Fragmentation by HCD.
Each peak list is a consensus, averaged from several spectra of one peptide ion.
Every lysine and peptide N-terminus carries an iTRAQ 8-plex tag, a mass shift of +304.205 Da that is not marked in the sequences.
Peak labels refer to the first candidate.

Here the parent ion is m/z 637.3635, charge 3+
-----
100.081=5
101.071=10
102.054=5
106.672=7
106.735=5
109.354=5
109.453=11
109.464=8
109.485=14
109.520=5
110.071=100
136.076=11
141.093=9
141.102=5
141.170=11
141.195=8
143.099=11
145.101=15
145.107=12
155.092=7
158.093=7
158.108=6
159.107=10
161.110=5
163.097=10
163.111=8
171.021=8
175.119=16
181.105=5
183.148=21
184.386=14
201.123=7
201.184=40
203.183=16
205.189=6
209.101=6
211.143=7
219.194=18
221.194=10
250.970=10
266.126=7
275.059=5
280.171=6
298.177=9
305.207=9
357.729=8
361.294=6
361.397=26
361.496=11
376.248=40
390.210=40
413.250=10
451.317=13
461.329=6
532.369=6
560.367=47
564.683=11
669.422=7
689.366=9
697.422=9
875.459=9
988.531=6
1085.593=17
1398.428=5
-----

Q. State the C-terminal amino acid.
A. Arginine, written R.

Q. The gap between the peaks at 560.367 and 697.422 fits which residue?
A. The distance between the peaks is 137.055, which fits the residue mass of histidine (H), 137.059.

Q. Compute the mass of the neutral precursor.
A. Neutral mass: 1909.069 Da; formula: (m/z − 1.00728) × 3.

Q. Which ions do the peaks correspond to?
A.
  175.119 y1
  390.210 y4
  689.366 y7
  875.459 y9
  988.531 y10
  1085.593 y11
  376.248 b1
  560.367 b3
  697.422 b4
  413.250 b5++
  158.093 y1-NH3
  461.329 a2
  532.369 a3
  280.171 int(PLS-H2O)
  298.177 int(PLS)
  101.071 imm Q
  110.071 imm H
  305.207 whole tag

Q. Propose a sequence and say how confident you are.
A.
#1 ALAHQPLSVAIDASGR: 99%